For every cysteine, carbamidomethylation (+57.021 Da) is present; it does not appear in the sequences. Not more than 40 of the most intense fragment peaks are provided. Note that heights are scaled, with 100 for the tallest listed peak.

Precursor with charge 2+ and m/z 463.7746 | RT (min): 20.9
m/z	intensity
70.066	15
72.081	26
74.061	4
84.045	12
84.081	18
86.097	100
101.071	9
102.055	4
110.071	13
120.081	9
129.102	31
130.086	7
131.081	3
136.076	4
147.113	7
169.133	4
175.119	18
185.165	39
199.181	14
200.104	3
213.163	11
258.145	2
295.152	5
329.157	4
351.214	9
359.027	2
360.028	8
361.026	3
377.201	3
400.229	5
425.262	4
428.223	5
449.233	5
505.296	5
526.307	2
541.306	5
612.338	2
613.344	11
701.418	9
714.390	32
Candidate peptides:
* VITSTLHR (0.99)
Mods: none; Formula: C40H71N13O12; Calculated monoisotopic mass: 925.5345 Da; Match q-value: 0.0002; Protein: Saposin B-type domain-containing protein (DPMN_034941, A0A9D4M8H1); Position in protein: 86-93; Residues whose order the peaks leave open: V1-I2, L6-H7
Interpreted peaks:
72.081,immonium V
74.061,immonium T
86.097,immonium L/I
110.071,immonium H
175.119,y1
185.165,a2
213.163,b2
295.152,y2-NH3
425.262,y3
526.307,y4
613.344,y5
714.390,y6

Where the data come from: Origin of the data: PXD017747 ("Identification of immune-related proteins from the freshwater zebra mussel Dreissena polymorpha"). Sampled organism(s): Dreissena polymorpha. Cleaved with trypsin. Acquisition instrument: Q Exactive HF.